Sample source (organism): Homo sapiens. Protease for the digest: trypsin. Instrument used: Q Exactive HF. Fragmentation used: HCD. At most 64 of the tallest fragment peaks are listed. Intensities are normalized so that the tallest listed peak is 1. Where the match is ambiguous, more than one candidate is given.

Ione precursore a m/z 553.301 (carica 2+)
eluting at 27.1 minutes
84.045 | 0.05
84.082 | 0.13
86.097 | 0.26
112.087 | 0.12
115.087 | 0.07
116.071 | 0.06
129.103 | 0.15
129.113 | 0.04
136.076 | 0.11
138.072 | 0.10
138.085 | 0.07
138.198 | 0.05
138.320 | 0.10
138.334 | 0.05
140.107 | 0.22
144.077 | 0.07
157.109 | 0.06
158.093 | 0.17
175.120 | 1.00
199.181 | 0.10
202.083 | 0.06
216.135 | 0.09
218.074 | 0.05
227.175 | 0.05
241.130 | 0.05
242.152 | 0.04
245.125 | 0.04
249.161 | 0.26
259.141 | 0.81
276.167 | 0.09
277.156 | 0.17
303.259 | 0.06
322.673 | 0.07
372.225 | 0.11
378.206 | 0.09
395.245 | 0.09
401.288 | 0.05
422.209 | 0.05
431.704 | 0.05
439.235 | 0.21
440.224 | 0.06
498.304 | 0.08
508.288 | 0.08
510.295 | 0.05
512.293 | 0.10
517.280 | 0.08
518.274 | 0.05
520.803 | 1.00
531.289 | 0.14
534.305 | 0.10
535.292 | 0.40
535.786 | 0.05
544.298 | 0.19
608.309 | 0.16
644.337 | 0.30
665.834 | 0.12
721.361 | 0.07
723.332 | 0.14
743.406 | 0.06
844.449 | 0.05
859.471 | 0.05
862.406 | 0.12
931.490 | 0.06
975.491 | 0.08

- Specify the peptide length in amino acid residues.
  Number of residues: 10.

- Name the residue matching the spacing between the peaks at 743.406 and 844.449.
  They sit 101.043 apart, and that matches threonine (T) (residue mass 101.048).

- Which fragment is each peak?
  y1 at 175.120; y6 at 608.309; y7 at 723.332; y8 2+ at 440.224; b2 at 227.175; b4 at 498.304; b7 at 743.406; b8 at 844.449; b9 at 931.490; y1-H2O at 157.109; y1-NH3 at 158.093; y2-NH3 at 245.125; y8-NH3 at 862.406; y8-NH3 2+ at 431.704; y9-NH3 at 975.491; a2 at 199.181; p-H2O 2+ at 544.298; imm. L/I at 86.097; imm. R-NH3 at 112.087; imm. R at 129.113

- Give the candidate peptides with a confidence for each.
  ILRDTSGTSR - 99%

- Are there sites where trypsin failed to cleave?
  Count: 1. Location: after R3.

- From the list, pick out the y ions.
  y1, y6, y7 and y8.

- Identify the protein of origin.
  RNA-binding motif, single-stranded-interacting protein 2 (RBMS2, Q15434), residues 166 to 175.